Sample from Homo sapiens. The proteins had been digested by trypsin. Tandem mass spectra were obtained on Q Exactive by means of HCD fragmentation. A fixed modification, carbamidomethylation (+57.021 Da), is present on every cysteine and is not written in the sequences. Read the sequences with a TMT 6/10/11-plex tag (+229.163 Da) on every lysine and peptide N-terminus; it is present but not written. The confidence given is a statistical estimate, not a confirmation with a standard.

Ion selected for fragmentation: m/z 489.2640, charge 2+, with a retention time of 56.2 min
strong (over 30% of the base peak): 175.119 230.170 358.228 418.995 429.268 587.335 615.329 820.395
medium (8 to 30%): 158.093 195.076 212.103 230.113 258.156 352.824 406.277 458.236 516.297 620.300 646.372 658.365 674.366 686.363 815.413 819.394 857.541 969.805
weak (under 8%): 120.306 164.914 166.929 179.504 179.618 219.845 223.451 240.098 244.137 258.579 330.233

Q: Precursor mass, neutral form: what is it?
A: Result 976.513 Da; calc: (m/z − 1.00728) × 2.

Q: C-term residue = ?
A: R = arginine.

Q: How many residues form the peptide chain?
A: The peptide is 7 residues long.

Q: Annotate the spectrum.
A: 175.119 is y1, 620.300 is y6, 358.228 is b1, 429.268 is b2, 516.297 is b3, 587.335 is b4, 674.366 is b5, 158.093 is y1-NH3, 330.233 is a1, 646.372 is a5, 212.103 is internal ASA-H2O, 230.113 is internal ASA, 230.170 is cleaved tag

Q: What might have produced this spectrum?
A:
1. QASASER - near certain

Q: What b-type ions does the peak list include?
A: b1, b2, b3, b4 and b5.